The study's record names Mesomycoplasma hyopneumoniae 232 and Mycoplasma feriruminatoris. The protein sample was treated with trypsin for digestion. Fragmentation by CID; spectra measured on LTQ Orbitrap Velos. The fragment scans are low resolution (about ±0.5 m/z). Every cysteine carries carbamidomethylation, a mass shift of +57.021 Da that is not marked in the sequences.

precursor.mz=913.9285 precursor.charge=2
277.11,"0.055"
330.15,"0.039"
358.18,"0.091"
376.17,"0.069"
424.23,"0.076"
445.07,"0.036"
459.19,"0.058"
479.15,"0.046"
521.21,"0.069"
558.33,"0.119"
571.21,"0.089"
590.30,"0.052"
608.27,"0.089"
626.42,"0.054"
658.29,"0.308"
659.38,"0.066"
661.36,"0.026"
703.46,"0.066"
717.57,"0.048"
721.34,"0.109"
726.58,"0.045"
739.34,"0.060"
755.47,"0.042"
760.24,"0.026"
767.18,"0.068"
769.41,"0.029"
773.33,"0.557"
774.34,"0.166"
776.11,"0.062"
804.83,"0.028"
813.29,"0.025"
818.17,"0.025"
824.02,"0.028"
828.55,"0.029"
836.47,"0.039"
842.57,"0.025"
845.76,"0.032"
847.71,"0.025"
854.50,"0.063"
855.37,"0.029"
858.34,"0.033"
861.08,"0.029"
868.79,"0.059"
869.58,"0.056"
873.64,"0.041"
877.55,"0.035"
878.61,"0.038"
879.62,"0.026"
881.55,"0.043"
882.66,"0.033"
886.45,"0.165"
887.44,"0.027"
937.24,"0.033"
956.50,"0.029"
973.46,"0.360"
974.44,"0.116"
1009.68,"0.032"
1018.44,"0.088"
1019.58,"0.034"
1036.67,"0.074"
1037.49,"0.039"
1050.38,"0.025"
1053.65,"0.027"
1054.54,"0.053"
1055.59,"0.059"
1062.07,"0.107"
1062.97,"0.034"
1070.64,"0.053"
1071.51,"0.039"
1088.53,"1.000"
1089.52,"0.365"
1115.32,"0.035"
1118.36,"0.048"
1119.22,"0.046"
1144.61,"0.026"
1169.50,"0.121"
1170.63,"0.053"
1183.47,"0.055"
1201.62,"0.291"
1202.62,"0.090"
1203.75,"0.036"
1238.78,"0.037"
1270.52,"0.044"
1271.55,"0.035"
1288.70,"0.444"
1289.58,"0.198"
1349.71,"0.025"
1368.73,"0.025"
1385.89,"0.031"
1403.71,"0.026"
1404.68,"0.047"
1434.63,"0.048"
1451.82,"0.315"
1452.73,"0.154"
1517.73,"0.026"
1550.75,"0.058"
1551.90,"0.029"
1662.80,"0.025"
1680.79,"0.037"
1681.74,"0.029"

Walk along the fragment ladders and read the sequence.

With m/z 913.9285 and charge 2+, the precursor has a neutral mass of 1825.842 Da.

The y ladder begins at 19.018 (water plus a proton) and is read from the C-terminus:
y(n) 424.23: +405.21 = residues left unassigned
y(n) 571.21: +146.98 = F
y(n) 658.29: +87.08 = S
y(n) 773.33: +115.04 = D
y(n) 886.45: +113.12 = L/I
y(n) 973.46: +87.01 = S
y(n) 1088.53: +115.07 = D
y(n) 1201.62: +113.09 = L/I
y(n) 1288.70: +87.08 = S
y(n) 1451.82: +163.12 = Y
y(n) 1550.75: +98.93 = V
Spacing between the final y ion and MH+: 276.10 = possibly E + F, or E + M(+15.99), or L/I + Y

Take a proton (1.007) as the start and read the b series from the N-terminus:
b2 277.11: +276.10 = possibly E + F, or E + M(+15.99), or L/I + Y
b3 376.17: +99.06 = V
b5 626.42: +250.25 = possibly H + L/I, or S + Y
b6 739.34: +112.92 = L/I
b7 854.50: +115.16 = D
b9 1054.54: +200.04 = possibly A + E, or L/I + S, or T + V
b10 1169.50: +114.96 = D
b12 1403.71: +234.21 = possibly A + Y, or F + S, or H + P, or M(+15.99) + S
b13 1517.73: +114.02 = N
Remainder from the last b ion to MH+ minus water: 291.11 = possibly C(+57.02) + M, or K/Q + Y

What the steps support is <gap 276.10>VYSLDSLDSFN<gap 291.11>; they leave the rest open. Read L as L or I.

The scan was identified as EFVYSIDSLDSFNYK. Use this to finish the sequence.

EF accounts for the 276.10 gap (calc. 276.111).
YK accounts for the 291.11 gap (calc. 291.158).
Peptide mass: 1825.841 Da (calculated).

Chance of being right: 0.99
Peak annotations:
- y9, 1088.53
- y6, 773.33
- y11, 1288.70
- y9 isotope, 1089.52
- y8, 973.46
- y12, 1451.82
- y5, 658.29
- y10, 1201.62
- y11 isotope, 1289.58
- y6 isotope, 774.34
- y7, 886.45
- y12 isotope, 1452.73
- b10, 1169.50
- y8 isotope, 974.44
- b6-H2O, 721.34
- b3-H2O, 358.18
- y10 isotope, 1202.62
- b5-H2O, 608.27
- y4, 571.21
- y3, 424.23
- b4-H2O, 521.21
- b3, 376.17
- y5 isotope, 659.38
- b7, 854.50
- b6, 739.34
- y13, 1550.75
- b2, 277.11
- b5, 626.42
- b9, 1054.54
- b10 isotope, 1170.63
- y12-NH3, 1434.63
- y11-H2O, 1270.52
- b7-H2O, 836.47
- y13 isotope, 1551.90
- y8-NH3, 956.50
- b7 isotope, 855.37
- y7 isotope, 887.44
- b13, 1517.73
- b12, 1403.71
- b14-H2O, 1662.80